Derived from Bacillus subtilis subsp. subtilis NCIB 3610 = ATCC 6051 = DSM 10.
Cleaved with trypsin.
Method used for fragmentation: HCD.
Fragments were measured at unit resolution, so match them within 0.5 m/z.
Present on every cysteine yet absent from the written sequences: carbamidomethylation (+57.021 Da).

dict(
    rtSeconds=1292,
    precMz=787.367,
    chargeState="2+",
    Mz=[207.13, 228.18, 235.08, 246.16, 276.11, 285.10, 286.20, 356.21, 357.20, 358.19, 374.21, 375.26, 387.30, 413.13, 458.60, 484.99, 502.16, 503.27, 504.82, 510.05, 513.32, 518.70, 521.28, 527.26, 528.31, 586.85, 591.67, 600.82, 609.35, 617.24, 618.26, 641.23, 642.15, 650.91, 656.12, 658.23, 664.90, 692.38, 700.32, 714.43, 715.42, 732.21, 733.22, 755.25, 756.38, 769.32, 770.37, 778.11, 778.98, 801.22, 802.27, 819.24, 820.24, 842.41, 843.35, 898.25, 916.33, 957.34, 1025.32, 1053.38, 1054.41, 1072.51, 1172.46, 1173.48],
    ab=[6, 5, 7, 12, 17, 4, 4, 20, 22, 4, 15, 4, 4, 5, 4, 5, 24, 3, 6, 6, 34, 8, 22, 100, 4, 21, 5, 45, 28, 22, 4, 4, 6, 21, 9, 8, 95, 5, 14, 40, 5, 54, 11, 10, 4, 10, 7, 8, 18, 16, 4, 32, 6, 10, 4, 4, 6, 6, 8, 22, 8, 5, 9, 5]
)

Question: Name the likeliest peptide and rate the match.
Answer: RETDDDSPHFQVK
Match confidence: 99%

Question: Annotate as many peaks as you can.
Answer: 527.26 -> b9^2+ | 664.90 -> b11^2+ | 732.21 -> b6 | 600.82 -> b10^2+ | 714.43 -> b12^2+ | 819.24 -> b7 | 502.16 -> b4 | 617.24 -> b5 | 1053.38 -> b9 | 521.28 -> y4 | 357.20 -> y3-NH3 | 356.21 -> y3-H2O | 801.22 -> b7-H2O | 374.21 -> y3 | 700.32 -> y12-H2O^2+ | 246.16 -> y2 | 733.22 -> b6 13C | 842.41 -> y7 | 755.25 -> y6 | 1172.46 -> a10 | 658.23 -> y5 | 820.24 -> b7 13C | 916.33 -> b8 | 957.34 -> y8 | 228.18 -> y2-H2O | 1072.51 -> y9 | 375.26 -> y3 13C | 843.35 -> y7 13C | 618.26 -> b5 13C | 898.25 -> b8-H2O | 286.20 -> b2 | 756.38 -> y6 13C | 387.30 -> b3 | 641.23 -> y5-NH3 | 358.19 -> y3-NH3 13C

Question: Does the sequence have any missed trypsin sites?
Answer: No cut occurred after R1, so the count is 1.

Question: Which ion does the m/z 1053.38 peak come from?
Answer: The peak at m/z 1053.38 comes from b9, that is, the first 9 residues (RETDDDSPH), charge 1+.

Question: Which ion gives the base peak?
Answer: At m/z 527.26 the ion is b9^2+, which denotes the first 9 residues (RETDDDSPH), charge 2+.